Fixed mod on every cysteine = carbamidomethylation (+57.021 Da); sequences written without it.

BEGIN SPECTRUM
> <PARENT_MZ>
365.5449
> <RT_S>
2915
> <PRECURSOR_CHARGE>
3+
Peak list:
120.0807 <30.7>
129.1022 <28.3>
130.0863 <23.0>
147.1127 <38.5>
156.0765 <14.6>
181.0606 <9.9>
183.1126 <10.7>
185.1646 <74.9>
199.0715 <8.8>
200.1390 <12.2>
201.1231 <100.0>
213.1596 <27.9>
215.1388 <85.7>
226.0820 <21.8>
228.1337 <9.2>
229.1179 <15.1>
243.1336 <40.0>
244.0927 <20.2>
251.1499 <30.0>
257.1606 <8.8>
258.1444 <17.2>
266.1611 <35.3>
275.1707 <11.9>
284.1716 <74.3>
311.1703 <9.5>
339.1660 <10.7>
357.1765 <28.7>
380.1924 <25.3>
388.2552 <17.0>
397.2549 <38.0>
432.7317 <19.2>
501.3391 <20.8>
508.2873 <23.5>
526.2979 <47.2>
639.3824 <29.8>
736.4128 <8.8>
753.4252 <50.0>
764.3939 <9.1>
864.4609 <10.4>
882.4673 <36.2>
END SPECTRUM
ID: VLENIELHK
Confidence: very high
Mods: none; Formula: C49H83N13O15; Calculated mass: 1093.6132 Da; Matched intensity: 74%; Cleavages seen: 7 of 8; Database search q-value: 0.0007; Protein's organism: Trichoplusia ni; Residues whose order the peaks leave open: V1-L2
Labelled peaks: {"147.1127": "y1 +K", "284.1716": "y2 +H", "397.2549": "y3 +L", "526.2979": "y4 +E", "639.3824": "y5 +I", "753.4252": "y6 +N", "882.4673": "y7 +E", "213.1596": "b2 +VL", "129.1022": "y1-18", "130.0863": "y1-17", "266.1611": "y2-18", "508.2873": "y4-18", "864.4609": "y7-18", "432.7317": "y7-18(2+)", "185.1646": "a2", "200.1390": "NI-28 internal", "215.1388": "LE-28 internal", "226.0820": "EN-18 internal", "228.1337": "NI internal", "243.1336": "LE internal", "244.0927": "EN internal", "251.1499": "LH internal", "339.1660": "LEN-18 internal", "357.1765": "LEN internal", "380.1924": "ELH internal"}

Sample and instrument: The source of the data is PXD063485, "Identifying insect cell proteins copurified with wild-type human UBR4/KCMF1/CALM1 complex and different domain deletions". Biological source: Trichoplusia ni. The sample: strain: High Five cells; material: purified recombinant human UBR4/KCMF1/CALM1 complex with copurified insect proteins; extract: HisTrap affinity and size-exclusion purification. The sample was digested using trypsin. Instrument: Orbitrap Exploris 480, HCD.